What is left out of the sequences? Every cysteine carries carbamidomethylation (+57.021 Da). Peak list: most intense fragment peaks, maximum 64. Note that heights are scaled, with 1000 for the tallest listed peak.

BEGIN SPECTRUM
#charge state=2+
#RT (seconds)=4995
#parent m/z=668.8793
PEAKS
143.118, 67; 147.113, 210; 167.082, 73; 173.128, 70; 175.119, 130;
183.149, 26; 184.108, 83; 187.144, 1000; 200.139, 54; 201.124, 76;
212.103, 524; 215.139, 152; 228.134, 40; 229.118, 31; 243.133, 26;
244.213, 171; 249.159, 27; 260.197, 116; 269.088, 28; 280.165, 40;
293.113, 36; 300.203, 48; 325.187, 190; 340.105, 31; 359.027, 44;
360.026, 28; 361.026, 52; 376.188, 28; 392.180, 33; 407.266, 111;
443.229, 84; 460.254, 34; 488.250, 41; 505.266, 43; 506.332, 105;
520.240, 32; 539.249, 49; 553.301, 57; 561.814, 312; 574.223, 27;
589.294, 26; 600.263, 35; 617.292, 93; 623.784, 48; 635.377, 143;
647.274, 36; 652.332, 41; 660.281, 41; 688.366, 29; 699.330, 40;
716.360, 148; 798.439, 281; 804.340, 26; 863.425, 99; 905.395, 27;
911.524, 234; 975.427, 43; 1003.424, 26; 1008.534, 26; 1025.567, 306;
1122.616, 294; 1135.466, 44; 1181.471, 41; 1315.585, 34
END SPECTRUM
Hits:
* TLPNLYEVFIK [99%]
Elemental formula: C65H101N13O17; Monoisotopic mass: 1335.7438 Da; Mass error: +0.2 ppm; Matched intensity: 75%; Cleavages seen: 9 of 10; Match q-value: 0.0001; Species: Entamoeba histolytica
Peak annotations: a(2) 187.144 | int(PN) 212.103 | y(9) 2+ 561.814 | y(8) 1025.567 | y(9) 1122.616 | y(6) 798.439 | y(7) 911.524 | y(1) 147.113 | int(LPN) 325.187 | b(2) 215.139 | int(PNLYEV) 716.360 | y(5) 635.377 | y(2) 260.197 | y(3) 407.266 | y(4) 506.332 | int(PNLYE) 617.292 | int(PN-CO) 184.108 | int(EV-CO) 201.124 | y(9)-NH3 2+ 553.301 | int(NL-CO) 200.139 | int(YEVF) 539.249 | int(LYEV) 505.266 | int(PNLY) 488.250 | int(NL) 228.134 | int(YE) 293.113 | int(YEV) 392.180 | int(NLYE) 520.240 | int(EV) 229.118 | int(EVF) 376.188 | y(8)-NH3 1008.534

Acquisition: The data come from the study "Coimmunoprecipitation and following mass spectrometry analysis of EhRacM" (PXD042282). Sampled organism(s): Entamoeba histolytica HM-1:IMSS. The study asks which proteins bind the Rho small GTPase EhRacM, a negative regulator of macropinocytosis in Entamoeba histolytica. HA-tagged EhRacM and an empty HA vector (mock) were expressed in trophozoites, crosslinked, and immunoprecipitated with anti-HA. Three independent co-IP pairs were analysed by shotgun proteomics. The sample: strain: HM-1:IMSS; material: trophozoites; genotype: HA-EhRacM overexpression; treatment: DSP crosslinking; medium: BIS medium; extract: anti-HA co-immunoprecipitation eluate. Digestion of the proteins employed trypsin. Instrument of acquisition: Orbitrap Fusion Lumos.